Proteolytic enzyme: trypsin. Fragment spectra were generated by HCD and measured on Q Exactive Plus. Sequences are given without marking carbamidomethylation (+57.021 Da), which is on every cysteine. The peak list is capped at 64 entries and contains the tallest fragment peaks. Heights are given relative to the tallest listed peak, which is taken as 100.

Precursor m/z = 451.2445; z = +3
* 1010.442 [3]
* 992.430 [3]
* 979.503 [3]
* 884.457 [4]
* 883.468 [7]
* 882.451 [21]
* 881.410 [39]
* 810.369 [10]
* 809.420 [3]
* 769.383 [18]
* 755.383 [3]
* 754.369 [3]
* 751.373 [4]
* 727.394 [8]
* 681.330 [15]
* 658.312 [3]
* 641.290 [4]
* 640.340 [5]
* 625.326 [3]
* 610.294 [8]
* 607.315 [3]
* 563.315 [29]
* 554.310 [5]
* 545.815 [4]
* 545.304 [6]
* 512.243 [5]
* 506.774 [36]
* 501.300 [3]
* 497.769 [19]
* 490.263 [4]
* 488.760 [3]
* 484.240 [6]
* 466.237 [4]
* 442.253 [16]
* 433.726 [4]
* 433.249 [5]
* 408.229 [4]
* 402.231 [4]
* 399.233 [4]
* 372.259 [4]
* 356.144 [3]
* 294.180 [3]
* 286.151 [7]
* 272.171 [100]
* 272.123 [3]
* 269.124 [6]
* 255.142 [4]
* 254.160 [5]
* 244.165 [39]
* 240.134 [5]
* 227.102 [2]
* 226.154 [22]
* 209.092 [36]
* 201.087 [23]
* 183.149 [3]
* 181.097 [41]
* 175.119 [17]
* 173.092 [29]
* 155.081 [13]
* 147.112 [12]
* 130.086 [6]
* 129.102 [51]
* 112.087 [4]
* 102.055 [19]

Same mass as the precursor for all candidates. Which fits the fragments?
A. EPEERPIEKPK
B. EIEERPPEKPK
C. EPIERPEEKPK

Best fit: C
b and y ions that find a matching peak: 8 for A, 5 for B and 10 for C.

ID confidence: high, 99%
Fragment ions: 102.055 a1; 112.087 imm(R-17); 129.102 y1-18; 130.086 y1-17; 147.112 y1; 209.092 b2-18; 226.154 y2-18; 227.102 b2; 244.165 y2; 356.144 internal PEE; 372.259 y3; 399.233 internal IER; 408.229 y10^3; 433.249 y7-18^2; 442.253 y7^2; 484.240 internal PEEK; 497.769 y8-18^2; 501.300 y4; 506.774 y8^2; 512.243 internal ERPE; 554.310 y9-18^2; 563.315 y9^2; 607.315 b5-18; 625.326 b5; 727.394 y6